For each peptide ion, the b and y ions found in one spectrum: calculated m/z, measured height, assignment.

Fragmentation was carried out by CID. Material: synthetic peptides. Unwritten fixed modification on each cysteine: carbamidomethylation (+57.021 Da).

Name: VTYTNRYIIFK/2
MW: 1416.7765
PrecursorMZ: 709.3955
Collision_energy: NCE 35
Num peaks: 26
201.123 1 b2
294.181 36 y2
364.187 1 b3
368.193 1 b6²⁺
407.265 20 y3
420.261 1 y6²⁺
449.725 1 b7²⁺
477.282 1 y7²⁺
506.267 6 b8²⁺
520.349 4 y4
527.806 6 y8²⁺
562.809 5 b9²⁺
609.338 26 y9²⁺
636.343 6 b10²⁺
659.861 23 y10²⁺
683.413 7 y5
735.378 6 b6
839.514 2 y6
898.442 10 b7
953.557 7 y7
1011.526 59 b8
1054.604 8 y8
1124.610 100 b9
1217.668 11 y9
1271.678 31 b10
1318.715 1 y10

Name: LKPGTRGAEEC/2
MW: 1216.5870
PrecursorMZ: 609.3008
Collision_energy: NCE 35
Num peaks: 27
179.048 1 y1
242.186 11 b2
249.158 1 b5²⁺
308.091 1 y2
327.208 1 b6²⁺
339.239 1 b3
361.150 1 y6²⁺
391.238 1 b8²⁺
396.261 1 b4
411.674 1 y7²⁺
437.134 1 y3
455.759 1 b9²⁺
488.711 69 y9²⁺
497.308 1 b5
508.171 1 y4
520.280 8 b10²⁺
552.759 7 y10²⁺
565.192 10 y5
653.409 1 b6
710.431 1 b7
721.293 1 y6
781.468 1 b8
822.341 1 y7
879.362 2 y8
910.510 3 b9
976.415 100 y9
1039.553 2 b10

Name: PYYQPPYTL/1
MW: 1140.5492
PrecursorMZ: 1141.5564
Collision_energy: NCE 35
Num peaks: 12
396.213 1 y3
424.187 1 b3
493.266 3 y4
552.245 4 b4
590.318 100 y5
649.298 5 b5
718.377 4 y6
746.351 1 b6
881.440 2 y7
909.414 12 b7
1010.462 26 b8
1044.504 1 y8